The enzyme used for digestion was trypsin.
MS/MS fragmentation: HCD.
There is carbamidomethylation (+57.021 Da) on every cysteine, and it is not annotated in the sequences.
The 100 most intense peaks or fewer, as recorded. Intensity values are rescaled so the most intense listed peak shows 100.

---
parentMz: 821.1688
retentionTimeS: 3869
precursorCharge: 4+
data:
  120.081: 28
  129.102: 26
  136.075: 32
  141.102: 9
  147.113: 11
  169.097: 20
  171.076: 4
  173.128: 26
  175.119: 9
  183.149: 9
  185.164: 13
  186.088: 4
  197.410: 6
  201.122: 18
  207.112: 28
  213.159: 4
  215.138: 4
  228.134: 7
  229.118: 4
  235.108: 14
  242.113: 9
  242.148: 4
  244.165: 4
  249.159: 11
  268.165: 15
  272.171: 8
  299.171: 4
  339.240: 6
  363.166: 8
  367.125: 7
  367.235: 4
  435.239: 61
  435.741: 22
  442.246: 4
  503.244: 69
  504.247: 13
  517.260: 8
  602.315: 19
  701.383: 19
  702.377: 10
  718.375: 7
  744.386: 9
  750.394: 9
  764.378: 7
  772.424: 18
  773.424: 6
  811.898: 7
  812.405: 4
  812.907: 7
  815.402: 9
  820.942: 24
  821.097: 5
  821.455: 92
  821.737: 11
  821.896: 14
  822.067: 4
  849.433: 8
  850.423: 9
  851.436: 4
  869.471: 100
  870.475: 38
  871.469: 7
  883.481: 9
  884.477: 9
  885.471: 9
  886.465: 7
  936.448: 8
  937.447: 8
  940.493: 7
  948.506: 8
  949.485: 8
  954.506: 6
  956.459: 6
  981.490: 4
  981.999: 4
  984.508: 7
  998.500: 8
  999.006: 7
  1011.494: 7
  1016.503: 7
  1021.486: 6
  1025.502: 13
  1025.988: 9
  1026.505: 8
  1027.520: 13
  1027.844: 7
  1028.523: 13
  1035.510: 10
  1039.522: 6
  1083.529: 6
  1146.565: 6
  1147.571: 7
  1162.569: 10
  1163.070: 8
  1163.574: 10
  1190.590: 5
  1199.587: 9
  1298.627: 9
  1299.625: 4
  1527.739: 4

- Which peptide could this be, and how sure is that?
  AYQGFLEFKDVVEKNQVSTASAPAVVPSGDK
Match confidence: 0.90
Next best: n/a

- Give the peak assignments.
  imm. F 120.08, y1-H2O 129.10, imm. Y 136.08, internal AP-CO 141.10, y1 147.11, internal AP 169.10, internal QG 186.09, internal VE-CO 201.12, a2 207.11, internal QV 228.13, internal VE 229.12, b2 235.11, internal PSG 242.11, internal PAV 268.17, b3 363.17, internal PAVV 367.24, y9^2 435.24, y9^2 M+1 435.74, y5 503.24, y5 M+1 504.25, y6 602.32, y7 701.38, y8 772.42, y8 M+1 773.42, y9 869.47, y9 M+1 870.48, y10 940.49, b8 956.46, b17^2 998.50, b17^2 M+1 999.01, y11 1027.52, y11 M+1 1028.52, b19-H2O^2 1083.53, b21-H2O^2 1162.57, b21-H2O^2 M+1 1163.07, b21-H2O^2 M+2 1163.57, b10 1199.59, b11 1298.63, b11 M+1 1299.63

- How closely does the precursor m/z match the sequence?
  Taking 821.1727 as the calculated m/z, the error equals -4.7 ppm.

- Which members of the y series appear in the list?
  y1, y5, y6, y7, y8, y9, y10 and y11.

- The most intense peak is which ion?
  The ion y9 gives the peak at m/z 869.471; it corresponds to the last 9 residues (PAVVPSGDK), charge 1+.

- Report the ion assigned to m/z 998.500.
  m/z 998.500 is assigned as b17^2, that is, the first 17 residues (AYQGFLEFKDVVEKNQV), charge 2+.